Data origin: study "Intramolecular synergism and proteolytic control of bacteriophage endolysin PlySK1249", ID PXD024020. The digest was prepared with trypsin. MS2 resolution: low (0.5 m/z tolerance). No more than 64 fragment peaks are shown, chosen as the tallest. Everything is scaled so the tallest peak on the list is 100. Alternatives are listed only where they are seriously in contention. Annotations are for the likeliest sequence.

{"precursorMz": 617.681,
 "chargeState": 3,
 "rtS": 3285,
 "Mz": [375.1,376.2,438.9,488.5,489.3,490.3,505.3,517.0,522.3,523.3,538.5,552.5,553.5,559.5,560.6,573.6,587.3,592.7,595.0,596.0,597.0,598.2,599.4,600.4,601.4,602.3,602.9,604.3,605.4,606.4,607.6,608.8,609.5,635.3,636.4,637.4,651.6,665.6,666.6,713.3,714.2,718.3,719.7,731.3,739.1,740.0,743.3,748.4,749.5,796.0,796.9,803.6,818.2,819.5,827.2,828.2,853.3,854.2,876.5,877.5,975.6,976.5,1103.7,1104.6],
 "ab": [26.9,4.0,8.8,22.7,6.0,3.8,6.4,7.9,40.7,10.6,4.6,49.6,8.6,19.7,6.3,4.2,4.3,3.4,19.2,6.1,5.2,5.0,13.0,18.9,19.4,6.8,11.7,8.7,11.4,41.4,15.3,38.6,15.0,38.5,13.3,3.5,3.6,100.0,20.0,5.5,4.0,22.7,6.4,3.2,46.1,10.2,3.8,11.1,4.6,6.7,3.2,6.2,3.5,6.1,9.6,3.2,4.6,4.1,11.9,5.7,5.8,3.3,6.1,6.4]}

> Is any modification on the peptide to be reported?
None.

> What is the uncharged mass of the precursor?
Mass (neutral) 1850.021 Da, computed as (m/z − 1.00728) × 3.

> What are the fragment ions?
438.9 -> b9 2+ or y8 2+; 488.5 -> y9 2+ or b10 2+; 505.3 -> y4-NH3; 517.0 -> b11 2+; 522.3 -> y4; 523.3 -> y4 13C; 552.5 -> y11 2+ or b12 2+; 608.8 -> b13 2+; 635.3 -> y5; 636.4 -> y5 13C; 665.6 -> b14 2+; 739.1 -> b15 2+; 748.4 -> y6 or b7; 796.0 -> b16 2+; 819.5 -> y7; 827.2 -> y16 2+; 876.5 -> y8 or b9

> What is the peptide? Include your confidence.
{"VVNAINHGAVGAIIFNNK": "99%"}